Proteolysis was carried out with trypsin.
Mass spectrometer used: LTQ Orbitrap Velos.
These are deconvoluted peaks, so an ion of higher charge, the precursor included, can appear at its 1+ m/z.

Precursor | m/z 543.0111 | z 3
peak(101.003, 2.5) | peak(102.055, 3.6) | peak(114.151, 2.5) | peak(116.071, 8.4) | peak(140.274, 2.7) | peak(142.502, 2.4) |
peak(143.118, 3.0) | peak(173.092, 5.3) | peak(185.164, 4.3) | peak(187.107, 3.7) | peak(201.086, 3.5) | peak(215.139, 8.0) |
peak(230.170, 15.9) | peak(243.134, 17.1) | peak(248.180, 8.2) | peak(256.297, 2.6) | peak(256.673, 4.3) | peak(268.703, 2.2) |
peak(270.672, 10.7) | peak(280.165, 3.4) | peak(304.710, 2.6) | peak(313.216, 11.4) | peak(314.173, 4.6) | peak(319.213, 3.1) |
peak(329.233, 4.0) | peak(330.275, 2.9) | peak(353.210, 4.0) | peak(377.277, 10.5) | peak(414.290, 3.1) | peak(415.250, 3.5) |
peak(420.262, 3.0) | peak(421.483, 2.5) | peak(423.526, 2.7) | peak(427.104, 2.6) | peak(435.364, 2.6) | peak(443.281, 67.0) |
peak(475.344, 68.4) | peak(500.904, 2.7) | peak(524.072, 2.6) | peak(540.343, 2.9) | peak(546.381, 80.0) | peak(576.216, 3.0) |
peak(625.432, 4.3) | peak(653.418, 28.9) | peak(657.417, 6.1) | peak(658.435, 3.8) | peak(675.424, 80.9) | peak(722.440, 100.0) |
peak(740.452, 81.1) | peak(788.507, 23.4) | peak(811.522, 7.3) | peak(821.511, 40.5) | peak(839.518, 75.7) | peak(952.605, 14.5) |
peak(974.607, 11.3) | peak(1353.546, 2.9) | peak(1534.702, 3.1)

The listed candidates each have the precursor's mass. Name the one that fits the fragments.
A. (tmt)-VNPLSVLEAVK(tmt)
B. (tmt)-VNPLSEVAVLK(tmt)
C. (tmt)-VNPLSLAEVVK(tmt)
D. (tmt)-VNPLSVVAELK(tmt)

Candidate A, (tmt)-VNPLSVLEAVK(tmt).

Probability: 99%
Fragment assignments: immonium E 102.06, int EA-CO 173.09, int SV 187.11, int EA 201.09, int LE-CO 215.14, cleaved tag 230.17, int LE 243.13, int LEA 314.17, b2 443.28, y2 475.34, y3 546.38, b4 653.42, y4-H2O 657.42, y4 675.42, b5-H2O 722.44, b5 740.45, y5 788.51, a6 811.52, b6-H2O 821.51, b6 839.52, b7 952.61, y7 974.61